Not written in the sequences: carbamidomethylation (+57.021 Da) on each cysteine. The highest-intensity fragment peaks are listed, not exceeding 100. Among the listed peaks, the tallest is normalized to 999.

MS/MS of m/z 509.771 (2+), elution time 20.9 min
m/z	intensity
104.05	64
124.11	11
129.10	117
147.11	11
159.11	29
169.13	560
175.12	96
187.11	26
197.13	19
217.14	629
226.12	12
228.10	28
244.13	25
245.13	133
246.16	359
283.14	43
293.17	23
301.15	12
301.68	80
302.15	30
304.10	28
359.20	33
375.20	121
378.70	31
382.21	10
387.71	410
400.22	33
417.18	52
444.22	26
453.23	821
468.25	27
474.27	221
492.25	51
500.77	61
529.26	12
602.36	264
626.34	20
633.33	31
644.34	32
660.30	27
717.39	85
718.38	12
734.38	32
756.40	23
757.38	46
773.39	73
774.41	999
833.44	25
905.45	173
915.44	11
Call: LMGDKVEAR [high, 99%]
Matched intensity: 82% | Backbone bonds with an ion: 8 of 8 | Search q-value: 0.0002 | From protein: pyruvate carboxylase (BN1205_032410, V4YQK1) | Organism: Toxoplasma gondii | Residues the ladder does not order: none
Ion assignments:
* 774.41 = y7
* 453.23 = y8 2+
* 217.14 = a2
* 387.71 = y7 2+
* 246.16 = y2
* 602.36 = y5
* 474.27 = y4
* 905.45 = y8
* 245.13 = b2
* 375.20 = y3
* 175.12 = y1
* 717.39 = y6
* 301.68 = y5 2+
* 773.39 = b7
* 104.05 = immonium M
* 500.77 = precursor-H2O 2+
* 417.18 = b4
* 757.38 = y7-NH3
* 359.20 = y6 2+
* 400.22 = int GDKV
* 644.34 = b6
* 378.70 = y7-H2O 2+
* 302.15 = b3
* 304.10 = int MGD
* 444.22 = y8-H2O 2+
* 244.13 = int DK
* 293.17 = y5-NH3 2+
* 756.40 = y7-H2O
* 626.34 = b6-H2O
* 301.15 = int GDK

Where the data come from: The sample analysed here came from Toxoplasma gondii RH. Experimental condition: strain: RH Δku80 TATi; material: tachyzoites; treatment: biotin; dose: 150 µM; time: 24 h; medium: ED1 medium in human foreskin fibroblasts; extract: streptavidin pulldown. The digesting enzyme was trypsin. These spectra were measured on Q Exactive.